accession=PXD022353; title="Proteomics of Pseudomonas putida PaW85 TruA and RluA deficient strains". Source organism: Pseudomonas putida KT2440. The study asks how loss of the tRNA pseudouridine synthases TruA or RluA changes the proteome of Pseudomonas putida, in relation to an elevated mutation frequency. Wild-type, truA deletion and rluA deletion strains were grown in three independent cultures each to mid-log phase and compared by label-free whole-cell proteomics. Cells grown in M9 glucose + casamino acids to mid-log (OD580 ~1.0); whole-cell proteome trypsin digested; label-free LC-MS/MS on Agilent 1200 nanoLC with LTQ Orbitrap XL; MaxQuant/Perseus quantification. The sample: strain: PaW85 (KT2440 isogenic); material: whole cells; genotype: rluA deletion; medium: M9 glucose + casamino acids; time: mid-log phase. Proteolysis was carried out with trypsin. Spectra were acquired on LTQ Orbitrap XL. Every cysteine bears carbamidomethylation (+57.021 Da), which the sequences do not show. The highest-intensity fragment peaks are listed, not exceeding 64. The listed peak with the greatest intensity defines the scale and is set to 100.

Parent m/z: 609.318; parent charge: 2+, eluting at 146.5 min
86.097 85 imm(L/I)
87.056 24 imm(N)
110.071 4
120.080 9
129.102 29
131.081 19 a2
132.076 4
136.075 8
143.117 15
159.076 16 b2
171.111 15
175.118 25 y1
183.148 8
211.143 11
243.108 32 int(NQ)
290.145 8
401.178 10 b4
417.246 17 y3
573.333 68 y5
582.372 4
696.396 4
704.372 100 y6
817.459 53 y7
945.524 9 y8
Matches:
1) SANQLMGVLER	almost certain, 99%
PTMs: none
Calculated mass: 1216.6234 Da
Share of listed intensity explained: 79%
Bond coverage: 7 of 10
Taxon: Pseudomonas putida